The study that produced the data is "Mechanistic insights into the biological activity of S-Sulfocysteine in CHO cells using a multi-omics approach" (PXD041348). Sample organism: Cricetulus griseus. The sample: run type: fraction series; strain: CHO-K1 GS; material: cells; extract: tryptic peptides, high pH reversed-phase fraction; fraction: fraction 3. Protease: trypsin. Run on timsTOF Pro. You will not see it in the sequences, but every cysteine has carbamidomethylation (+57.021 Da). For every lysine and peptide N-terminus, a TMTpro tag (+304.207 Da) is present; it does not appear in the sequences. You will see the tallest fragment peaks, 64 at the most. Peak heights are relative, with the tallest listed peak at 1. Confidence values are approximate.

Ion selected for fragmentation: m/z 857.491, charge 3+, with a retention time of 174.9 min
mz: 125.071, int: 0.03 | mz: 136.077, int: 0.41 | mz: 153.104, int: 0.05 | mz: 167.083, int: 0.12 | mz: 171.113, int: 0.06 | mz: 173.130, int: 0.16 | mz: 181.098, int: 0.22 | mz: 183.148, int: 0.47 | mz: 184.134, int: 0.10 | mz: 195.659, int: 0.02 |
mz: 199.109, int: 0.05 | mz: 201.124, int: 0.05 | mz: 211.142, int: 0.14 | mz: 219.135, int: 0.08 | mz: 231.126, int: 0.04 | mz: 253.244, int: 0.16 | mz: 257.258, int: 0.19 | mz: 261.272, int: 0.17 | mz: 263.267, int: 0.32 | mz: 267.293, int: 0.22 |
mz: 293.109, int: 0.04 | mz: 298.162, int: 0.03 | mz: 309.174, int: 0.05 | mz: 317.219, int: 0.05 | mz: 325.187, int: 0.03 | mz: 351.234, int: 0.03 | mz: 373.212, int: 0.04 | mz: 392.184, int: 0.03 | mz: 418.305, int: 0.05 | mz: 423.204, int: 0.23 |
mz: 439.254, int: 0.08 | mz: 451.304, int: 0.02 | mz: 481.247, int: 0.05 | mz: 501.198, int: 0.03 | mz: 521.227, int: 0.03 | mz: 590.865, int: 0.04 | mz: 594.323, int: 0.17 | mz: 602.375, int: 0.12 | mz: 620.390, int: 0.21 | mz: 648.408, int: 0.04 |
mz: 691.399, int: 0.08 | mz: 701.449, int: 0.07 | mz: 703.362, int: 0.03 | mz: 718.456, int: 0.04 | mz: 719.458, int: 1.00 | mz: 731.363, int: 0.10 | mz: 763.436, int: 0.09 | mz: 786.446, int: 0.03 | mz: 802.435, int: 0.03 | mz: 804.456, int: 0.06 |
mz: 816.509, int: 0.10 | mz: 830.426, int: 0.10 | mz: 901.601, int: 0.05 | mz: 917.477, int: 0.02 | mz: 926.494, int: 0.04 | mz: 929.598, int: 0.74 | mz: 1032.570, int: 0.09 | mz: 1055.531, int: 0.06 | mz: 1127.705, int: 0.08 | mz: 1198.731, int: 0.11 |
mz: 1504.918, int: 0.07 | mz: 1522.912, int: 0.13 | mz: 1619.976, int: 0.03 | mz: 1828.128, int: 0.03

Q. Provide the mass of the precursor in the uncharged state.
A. The value is 2569.451 Da, the product of (m/z − 1.00728) and 3.

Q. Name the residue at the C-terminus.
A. Leucine or isoleucine, L/I.

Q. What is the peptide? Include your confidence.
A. ITTVPLPTAPNIPIIDYEVSI, probability 99%

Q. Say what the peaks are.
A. y(2) (219.135), b(1) (418.305), b(3) (620.390), b(4) (719.458), b(5) (816.509), b(6) (929.598), b(8) (1127.705), b(9) (1198.731), b(12) (1522.912), b(13) (1619.976), y(2)-H2O (201.124), b(3)-H2O (602.375), b(4)-H2O (701.449), b(12)-H2O (1504.918), b(15)-H2O (1828.128), a(6) (901.601), int. PT-CO (171.113), int. PT-H2O (181.098), int. PL-CO (183.148), int. PT (199.109), int. PL (211.142), int. PNI (325.187), int. IDY (392.184), int. PIID (439.254), int. IDYE (521.227), int. PTAPNI (594.323), int. PNIPII (648.408), int. PIIDYE (731.363), imm(Y) (136.077)

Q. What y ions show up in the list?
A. y2.

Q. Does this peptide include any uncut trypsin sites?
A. None were missed.